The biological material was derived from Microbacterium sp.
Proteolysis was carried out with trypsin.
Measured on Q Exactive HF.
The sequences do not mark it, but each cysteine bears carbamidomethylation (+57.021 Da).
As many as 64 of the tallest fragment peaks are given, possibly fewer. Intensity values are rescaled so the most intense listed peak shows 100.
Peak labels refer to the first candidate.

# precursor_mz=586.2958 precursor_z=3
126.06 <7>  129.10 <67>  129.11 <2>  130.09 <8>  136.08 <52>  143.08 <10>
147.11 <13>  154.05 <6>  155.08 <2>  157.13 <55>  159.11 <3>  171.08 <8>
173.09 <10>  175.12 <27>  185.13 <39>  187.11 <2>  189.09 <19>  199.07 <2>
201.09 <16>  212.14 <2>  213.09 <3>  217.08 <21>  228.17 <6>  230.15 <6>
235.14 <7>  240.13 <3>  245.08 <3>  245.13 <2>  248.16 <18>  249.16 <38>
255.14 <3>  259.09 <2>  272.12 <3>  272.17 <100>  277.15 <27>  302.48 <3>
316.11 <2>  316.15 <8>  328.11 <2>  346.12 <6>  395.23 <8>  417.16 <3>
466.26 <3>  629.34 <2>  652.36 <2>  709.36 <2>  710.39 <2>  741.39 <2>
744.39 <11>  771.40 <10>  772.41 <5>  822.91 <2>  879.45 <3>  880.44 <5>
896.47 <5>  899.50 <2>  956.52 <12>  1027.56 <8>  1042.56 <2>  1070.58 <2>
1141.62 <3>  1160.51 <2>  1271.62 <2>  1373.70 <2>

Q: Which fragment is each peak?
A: y1-H2O (129.10); y1-NH3 (130.09); y1 (147.11); a2 (157.13); b2 (185.13); a3 (228.17); y2-H2O (230.15); y2 (248.16); internal-AAE (272.12); internal-DEA (316.11); internal-ETD-H2O (328.11); internal-ETD (346.12); y3 (395.23); internal-AETD (417.16); y4 (466.26); y7 (771.40); y8 (899.50); y9 (956.52); y10 (1027.56); y12 (1271.62)

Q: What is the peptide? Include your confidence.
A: IAAETDEAGKSAFAFTK, 99%

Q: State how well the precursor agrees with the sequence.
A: -1.3 ppm, based on a calculated m/z of 586.2966.

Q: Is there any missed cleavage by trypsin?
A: The sequence shows 1: after K10.